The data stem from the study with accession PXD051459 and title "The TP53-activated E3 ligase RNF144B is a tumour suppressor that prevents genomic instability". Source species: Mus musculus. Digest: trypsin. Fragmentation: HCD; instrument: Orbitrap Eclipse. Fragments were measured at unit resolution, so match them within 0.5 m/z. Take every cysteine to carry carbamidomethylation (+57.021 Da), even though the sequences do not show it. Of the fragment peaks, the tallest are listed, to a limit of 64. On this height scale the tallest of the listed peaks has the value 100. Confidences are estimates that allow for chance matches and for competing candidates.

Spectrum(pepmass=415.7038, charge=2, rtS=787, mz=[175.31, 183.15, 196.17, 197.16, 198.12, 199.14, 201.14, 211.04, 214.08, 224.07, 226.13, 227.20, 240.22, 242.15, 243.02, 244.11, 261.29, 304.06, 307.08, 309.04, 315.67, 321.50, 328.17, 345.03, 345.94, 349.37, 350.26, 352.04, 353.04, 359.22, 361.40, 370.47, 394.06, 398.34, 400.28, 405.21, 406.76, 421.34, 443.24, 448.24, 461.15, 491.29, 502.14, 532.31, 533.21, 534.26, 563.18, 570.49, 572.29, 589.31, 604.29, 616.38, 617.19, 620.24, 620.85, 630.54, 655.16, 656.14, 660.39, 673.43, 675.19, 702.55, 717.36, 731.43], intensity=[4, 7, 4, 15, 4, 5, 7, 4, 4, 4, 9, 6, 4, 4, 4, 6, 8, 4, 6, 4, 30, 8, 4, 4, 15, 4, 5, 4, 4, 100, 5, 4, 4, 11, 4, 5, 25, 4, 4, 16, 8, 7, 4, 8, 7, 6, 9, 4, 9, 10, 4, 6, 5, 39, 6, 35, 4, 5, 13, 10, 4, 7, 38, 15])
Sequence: LPGDSGER
Probability correct: 0.99
Elemental formula: C33H55N11O14
Precursor error: +0.1 ppm
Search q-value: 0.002
Annotated peaks: 304.06 y2, 448.24 y4, 563.18 y5, 620.24 y6, 717.36 y7, 359.22 y7(2+), 211.04 b2, 656.14 b7, 183.15 a2, 240.22 a3, 406.76 prec-H2O(2+)